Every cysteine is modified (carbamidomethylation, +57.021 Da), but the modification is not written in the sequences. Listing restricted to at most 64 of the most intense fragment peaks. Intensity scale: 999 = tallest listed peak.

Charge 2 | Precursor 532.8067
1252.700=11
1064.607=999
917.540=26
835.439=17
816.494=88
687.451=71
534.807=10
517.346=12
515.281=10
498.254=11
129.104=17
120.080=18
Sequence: FTEGLTIRK
Confidence: high
Chemical formula: C48H81N13O14
Share of listed intensity explained: 94%
Cleavages seen: 4 of 8
Source protein: Leucine--tRNA ligase (leuS, C3K2L2)
Location: 846-854
Precursor neutral mass: 1063.599 Da
Fragment annotation:
ion	m/z
y4	517.346
y6	687.451
y7	816.494
y8	917.540
p	1064.607
imm. F	120.080

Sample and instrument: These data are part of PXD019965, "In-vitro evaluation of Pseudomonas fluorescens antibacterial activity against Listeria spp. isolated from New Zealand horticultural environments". Sample source (organism): Pseudomonas fluorescens. Sample details: material: cells; medium: BHI broth; time: 24 h growth; extract: whole-cell lysate, tryptic digest. The sample was digested using trypsin. These spectra were measured on TripleTOF 6600.